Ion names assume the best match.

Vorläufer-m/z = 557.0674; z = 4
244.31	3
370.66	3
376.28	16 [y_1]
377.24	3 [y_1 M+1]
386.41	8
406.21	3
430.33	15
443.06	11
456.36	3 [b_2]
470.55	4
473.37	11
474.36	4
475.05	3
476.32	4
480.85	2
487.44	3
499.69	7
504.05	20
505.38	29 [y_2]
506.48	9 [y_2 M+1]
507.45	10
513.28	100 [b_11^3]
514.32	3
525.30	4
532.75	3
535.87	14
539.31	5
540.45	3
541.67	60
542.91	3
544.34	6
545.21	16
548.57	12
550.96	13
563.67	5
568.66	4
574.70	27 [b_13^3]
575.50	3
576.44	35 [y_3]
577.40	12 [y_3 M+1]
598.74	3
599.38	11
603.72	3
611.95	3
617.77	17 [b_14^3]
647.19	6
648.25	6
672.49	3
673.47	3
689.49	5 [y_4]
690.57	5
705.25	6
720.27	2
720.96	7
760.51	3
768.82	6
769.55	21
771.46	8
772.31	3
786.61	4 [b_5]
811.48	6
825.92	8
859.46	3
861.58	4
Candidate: (+229.16)-LITQTFSHHNQLAQ(+0.98)K(+229.16)
Estimated confidence: fair, 65%
Other candidates: (+229.16)-LITQTFSHHN(+0.98)QLAQK(+229.16) [speculative, 25%]
Protein match: Nuclear migration protein nudC (NUDC, Q9Y266) | Location: 54-68 | Taxon: Homo sapiens | Neutral mass: 2224.240 Da

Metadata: This sample is of Homo sapiens origin. Experimental condition: run type: fraction series; strain: Jurkat; material: cells; health: T-cell acute lymphoblastic leukemia cell line; time: 4 hours; tmt channels: vehicle (DMSO) x3, ALV1 1 µM, ALV2 1 µM; fraction: 21. Protein cleavage by trypsin. Peptides were fragmented with CID and the spectra were recorded on Orbitrap Fusion Lumos. MS2 resolution: low (0.5 m/z tolerance).